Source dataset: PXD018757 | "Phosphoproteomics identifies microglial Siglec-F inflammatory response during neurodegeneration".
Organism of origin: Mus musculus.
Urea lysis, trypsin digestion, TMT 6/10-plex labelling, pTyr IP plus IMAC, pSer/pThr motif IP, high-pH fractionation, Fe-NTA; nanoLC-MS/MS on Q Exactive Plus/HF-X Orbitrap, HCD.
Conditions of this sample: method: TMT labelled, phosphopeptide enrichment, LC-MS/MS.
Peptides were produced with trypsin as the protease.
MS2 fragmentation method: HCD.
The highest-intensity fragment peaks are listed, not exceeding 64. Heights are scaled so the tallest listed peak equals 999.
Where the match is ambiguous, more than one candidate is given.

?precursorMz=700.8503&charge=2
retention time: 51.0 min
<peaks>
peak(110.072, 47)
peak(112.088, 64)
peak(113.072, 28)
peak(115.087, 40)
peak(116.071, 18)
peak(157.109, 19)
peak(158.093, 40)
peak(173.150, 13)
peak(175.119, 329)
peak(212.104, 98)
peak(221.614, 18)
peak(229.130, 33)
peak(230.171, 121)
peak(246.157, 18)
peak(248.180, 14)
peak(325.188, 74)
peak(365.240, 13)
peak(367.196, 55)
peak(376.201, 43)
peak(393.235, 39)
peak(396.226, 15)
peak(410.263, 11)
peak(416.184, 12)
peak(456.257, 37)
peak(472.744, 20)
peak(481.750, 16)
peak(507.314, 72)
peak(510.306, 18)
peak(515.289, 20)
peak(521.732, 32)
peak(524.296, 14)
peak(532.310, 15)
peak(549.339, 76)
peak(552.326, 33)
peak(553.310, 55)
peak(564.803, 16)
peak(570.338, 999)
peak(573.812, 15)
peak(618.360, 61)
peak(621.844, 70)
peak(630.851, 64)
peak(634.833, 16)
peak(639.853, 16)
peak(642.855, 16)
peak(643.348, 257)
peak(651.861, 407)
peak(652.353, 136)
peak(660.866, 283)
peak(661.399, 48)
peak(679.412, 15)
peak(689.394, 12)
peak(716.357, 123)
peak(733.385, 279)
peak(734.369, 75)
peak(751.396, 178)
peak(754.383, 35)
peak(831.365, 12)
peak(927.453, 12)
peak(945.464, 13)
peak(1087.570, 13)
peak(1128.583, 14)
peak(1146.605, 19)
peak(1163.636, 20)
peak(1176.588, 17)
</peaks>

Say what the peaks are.
175.12 is y1 +R, 246.16 is y2 +A, 570.34 is y5 +PNL, 393.24 is b1 +[TMT6plex]-Y, 549.34 is b2 +R, 831.37 is b4 +S[Phospho]D, 416.18 is b4^2+, 521.73 is b6^2+ +PN, 157.11 is y1-18, 158.09 is y1-17, 229.13 is y2-17, 456.26 is y4-17, 553.31 is y5-17, 754.38 is y7-98, 532.31 is b2-17, 618.36 is b3-98, 733.39 is b4-98, 367.20 is b4-98^2+, 472.74 is b6-98^2+, 564.80 is b8-98^2+, 365.24 is a1, 651.86 is precursor-98^2+, 212.10 is internal-PN, 325.19 is internal-PNL, 396.23 is internal-PNLA, 112.09 is immonium R-17, 230.17 is intact tag

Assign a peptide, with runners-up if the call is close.
[TMT6plex]-YRS[Phospho]DPNLAR - near certain